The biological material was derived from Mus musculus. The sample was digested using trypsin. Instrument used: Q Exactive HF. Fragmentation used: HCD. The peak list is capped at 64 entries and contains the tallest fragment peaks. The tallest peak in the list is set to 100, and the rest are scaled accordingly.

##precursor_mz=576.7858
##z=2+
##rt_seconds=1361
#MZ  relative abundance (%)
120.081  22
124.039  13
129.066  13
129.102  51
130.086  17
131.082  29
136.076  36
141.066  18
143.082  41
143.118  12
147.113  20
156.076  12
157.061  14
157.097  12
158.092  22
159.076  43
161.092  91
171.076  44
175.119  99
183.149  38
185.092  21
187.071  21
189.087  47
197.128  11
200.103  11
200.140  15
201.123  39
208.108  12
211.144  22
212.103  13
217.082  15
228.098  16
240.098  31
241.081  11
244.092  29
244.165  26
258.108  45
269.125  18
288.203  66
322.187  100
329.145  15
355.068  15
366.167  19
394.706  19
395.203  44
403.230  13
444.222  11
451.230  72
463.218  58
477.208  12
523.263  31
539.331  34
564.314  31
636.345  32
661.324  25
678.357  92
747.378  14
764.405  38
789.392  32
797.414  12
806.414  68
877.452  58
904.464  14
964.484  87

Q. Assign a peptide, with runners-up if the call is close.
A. TSSAQNIEFR
Estimated confidence: 99%

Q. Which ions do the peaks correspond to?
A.
immonium F 120.081
int SA-CO 131.082
int SA-H2O 141.066
y1-NH3 158.092
int SA 159.076
a2 161.092
b2-H2O 171.076
y1 175.119
b2 189.087
int AQ 200.103
b3-H2O 258.108
y2 322.187
b4-H2O 329.145
y6-H2O²⁺ 394.706
y3 451.230
y4 564.314
y5-NH3 661.324
y5 678.357
y6-NH3 789.392
y6 806.414
y7 877.452
y8 964.484

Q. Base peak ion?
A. The identity of the m/z 322.187 peak is y2: the last 2 residues (FR), charge 1+.